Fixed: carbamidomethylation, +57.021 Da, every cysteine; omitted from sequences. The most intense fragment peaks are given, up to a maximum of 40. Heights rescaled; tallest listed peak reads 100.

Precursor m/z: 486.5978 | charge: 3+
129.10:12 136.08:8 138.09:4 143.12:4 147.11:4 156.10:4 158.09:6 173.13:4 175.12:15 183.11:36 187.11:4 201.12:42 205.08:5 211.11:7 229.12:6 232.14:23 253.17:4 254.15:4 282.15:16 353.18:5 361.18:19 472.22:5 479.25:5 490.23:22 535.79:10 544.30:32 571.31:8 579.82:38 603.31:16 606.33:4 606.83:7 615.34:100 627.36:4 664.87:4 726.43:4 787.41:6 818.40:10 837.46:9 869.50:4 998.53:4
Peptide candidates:
* EVAALRSQLEEGR (0.99)
Formula: C60H104N20O22
Theoretical neutral mass: 1456.7634 Da
Bond coverage: 10 of 12
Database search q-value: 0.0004
From protein: Filensin (BFSP1, Q12934)
Protein positions: 217-229
Precursor neutral mass: 1456.772 Da
Residues whose order the peaks leave open: L5-R6, S7-Q8
Ion assignments:
129.10 12 unassigned
136.08 8 unassigned
138.09 4 unassigned
143.12 4 unassigned
147.11 4 unassigned
156.10 4 unassigned
158.09 6 y1-NH3
173.13 4 unassigned
175.12 15 y1
183.11 36 unassigned
187.11 4 unassigned
201.12 42 a2
205.08 5 unassigned
211.11 7 b2-H2O
229.12 6 b2
232.14 23 y2
253.17 4 unassigned
254.15 4 unassigned
282.15 16 b3-H2O
353.18 5 b4-H2O
361.18 19 y3
472.22 5 y4-H2O
479.25 5 y8-NH3(2+)
490.23 22 y4
535.79 10 y9-NH3(2+)
544.30 32 y9(2+)
571.31 8 y10-NH3(2+)
579.82 38 y10(2+)
603.31 16 y5
606.33 4 y11-H2O(2+)
606.83 7 y11-NH3(2+)
615.34 100 y11(2+)
627.36 4 unassigned
664.87 4 y12(2+)
726.43 4 unassigned
787.41 6 unassigned
818.40 10 y7
837.46 9 b8-H2O
869.50 4 unassigned
998.53 4 unassigned

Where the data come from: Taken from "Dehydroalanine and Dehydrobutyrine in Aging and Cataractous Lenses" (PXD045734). The sample comes from Homo sapiens. Recorded for this sample: material: lens fiber cells; extract: urea-insoluble fraction; lens region: inner nucleus. The proteins had been digested by trypsin. MS/MS on Q Exactive, fragmentation by HCD.